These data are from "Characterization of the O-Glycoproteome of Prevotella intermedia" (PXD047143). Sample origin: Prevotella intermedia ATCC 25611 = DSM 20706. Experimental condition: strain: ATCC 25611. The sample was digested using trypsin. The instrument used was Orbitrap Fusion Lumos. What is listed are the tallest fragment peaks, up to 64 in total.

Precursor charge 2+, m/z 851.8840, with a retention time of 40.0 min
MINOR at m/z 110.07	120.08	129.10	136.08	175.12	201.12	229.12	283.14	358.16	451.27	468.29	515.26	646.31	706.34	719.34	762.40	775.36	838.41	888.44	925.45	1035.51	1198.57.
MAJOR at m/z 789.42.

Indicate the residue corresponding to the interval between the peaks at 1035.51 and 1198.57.
Gap 163.06: tyrosine (Y), residue mass 163.06.

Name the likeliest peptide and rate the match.
VEEM[+15.9949]YFIEAEAAER
Certainty: confident, 99%
Other contenders: -

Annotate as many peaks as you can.
F immonium at 120.08; Y immonium at 136.08; y1 at 175.12; a2 at 201.12; b2 at 229.12; b3 at 358.16; y6 at 646.31; y7 at 775.36; y8 at 888.44; y9 at 1035.51; y10 at 1198.57

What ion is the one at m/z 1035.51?
The signal at m/z 1035.51 is annotated y9: the last 9 residues (FIEAEAAER), charge 1+.

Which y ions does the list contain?
y1, y6, y7, y8, y9 and y10.

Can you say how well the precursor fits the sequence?
That is an error of -1.3 ppm, since the calculated m/z is 851.8851.